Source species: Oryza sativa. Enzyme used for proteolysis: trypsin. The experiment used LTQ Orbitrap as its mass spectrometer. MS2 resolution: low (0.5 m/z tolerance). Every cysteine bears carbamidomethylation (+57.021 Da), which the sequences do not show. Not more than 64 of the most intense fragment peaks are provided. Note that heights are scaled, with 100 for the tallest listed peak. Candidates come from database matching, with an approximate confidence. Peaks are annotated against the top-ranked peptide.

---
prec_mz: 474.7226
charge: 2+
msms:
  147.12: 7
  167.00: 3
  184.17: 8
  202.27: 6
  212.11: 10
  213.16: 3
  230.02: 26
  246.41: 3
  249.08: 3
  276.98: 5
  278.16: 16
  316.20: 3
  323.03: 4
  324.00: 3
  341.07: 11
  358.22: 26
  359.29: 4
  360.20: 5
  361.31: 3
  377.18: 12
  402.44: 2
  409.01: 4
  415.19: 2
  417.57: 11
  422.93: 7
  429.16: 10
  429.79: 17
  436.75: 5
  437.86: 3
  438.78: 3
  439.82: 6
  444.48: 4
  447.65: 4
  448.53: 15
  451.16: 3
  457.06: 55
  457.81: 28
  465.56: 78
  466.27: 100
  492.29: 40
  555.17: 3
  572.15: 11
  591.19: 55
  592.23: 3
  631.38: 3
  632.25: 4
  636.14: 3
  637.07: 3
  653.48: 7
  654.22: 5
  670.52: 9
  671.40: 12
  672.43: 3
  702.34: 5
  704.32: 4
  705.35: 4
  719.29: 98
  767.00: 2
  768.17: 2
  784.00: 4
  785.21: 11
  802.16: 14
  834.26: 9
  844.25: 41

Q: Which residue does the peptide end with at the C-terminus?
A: Residue: lysine (K).

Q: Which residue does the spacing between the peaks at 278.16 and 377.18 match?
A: Here the gap is 99.02, a match for valine (V) with its residue mass of 99.07.

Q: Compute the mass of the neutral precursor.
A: 947.431 Da, calculated as (m/z − 1.00728) × 2.

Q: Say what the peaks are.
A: 719.29: y6 | 465.56: p-H2O 2+ | 591.19: y5 | 457.06: b4 | 492.29: y4 | 358.22: b3 | 230.02: b2 | 278.16: y2 | 802.16: b7 | 671.40: b6 | 377.18: y3 | 341.07: b3-NH3 | 572.15: b5 | 417.57: y7 2+ | 785.21: b7-NH3 | 429.16: a4 | 212.11: b2-H2O | 834.26: y7 | 147.12: y1 | 654.22: b6-NH3 | 702.34: y6-NH3 | 555.17: b5-NH3 | 672.43: b6 isotope | 592.23: y5 isotope

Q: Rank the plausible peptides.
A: NDQVDVMK (confidence 99%)

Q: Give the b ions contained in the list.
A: b2, b3, b4, b5, b6 and b7.

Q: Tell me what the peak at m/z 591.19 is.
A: The peak at m/z 591.19 is assigned to y5, which represents the last 5 residues (VDVMK), charge 1+.

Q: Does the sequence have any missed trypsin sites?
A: It has none.

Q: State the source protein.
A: Os05g0100800 protein (Os05g0100800, Q9FW37), residues 69 to 76.